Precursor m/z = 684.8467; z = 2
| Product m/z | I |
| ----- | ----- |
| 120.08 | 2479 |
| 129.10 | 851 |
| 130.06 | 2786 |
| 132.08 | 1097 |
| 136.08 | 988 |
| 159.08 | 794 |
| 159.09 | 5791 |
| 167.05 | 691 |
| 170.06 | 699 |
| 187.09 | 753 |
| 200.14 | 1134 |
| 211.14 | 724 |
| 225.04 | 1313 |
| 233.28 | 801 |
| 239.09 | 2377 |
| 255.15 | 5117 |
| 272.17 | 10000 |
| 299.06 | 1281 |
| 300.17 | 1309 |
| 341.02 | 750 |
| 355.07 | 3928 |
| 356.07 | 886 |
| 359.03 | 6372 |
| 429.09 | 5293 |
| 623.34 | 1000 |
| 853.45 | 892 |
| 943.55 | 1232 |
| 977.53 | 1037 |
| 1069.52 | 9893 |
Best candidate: WLSEMVEAYLK
Confidence: probable
Elemental formula: C64H97N13O18S | Backbone bonds with an ion: 3 of 10 | From protein: Lipase domain-containing protein (NEZAVI_LOCUS15200, A0A9P0HT25) | Location: 147-157 | Organism: Nezara viridula | Observed mass: 1367.679 Da | Residues the ladder does not order: W1-L2, S3-E4, M5-V6, E7-K11
Matched peaks: 129.10: y1-H2O, 136.08: immonium Y, 159.09: immonium W, 272.17: a2, 300.17: b2, 623.34: y5, 853.45: y7, 1069.52: y9

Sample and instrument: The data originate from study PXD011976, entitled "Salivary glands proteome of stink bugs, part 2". Species sampled: Nezara viridula. Experimental condition: material: salivary glands; sex and stage: mature female; extract: soluble protein extract, trypsin digest. Enzyme used for proteolysis: trypsin. Analysis was carried out on Q Exactive Plus.